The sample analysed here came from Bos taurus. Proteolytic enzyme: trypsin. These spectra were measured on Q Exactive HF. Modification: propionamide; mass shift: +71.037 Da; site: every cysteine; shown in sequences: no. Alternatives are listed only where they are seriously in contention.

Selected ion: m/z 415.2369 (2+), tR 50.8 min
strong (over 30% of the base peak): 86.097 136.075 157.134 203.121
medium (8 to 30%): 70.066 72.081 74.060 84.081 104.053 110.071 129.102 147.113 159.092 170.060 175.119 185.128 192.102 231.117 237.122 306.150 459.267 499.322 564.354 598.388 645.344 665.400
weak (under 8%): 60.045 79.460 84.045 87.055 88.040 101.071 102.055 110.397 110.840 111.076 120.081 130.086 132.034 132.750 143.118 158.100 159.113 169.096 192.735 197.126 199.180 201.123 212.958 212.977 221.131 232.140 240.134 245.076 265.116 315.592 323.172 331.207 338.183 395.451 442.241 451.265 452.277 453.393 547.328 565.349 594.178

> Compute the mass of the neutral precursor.
828.459 Da, found by subtracting 1.00728 from the m/z and multiplying the difference by 2.

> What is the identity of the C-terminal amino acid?
Arginine, written R.

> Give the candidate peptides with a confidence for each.
AIWQVGR 98%

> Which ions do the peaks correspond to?
imm. V 72.081, imm. Q-NH3 84.045, imm. L/I 86.097, imm. Q 101.071, a2 157.134, imm. W 159.092, y1 175.119, b2 185.128, y2 232.140, y5 2+ 323.172, y3 331.207, y4-NH3 442.241, y4 459.267, y5 645.344

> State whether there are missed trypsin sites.
Zero missed sites.

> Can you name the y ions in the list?
y1, y2, y3, y4 and y5.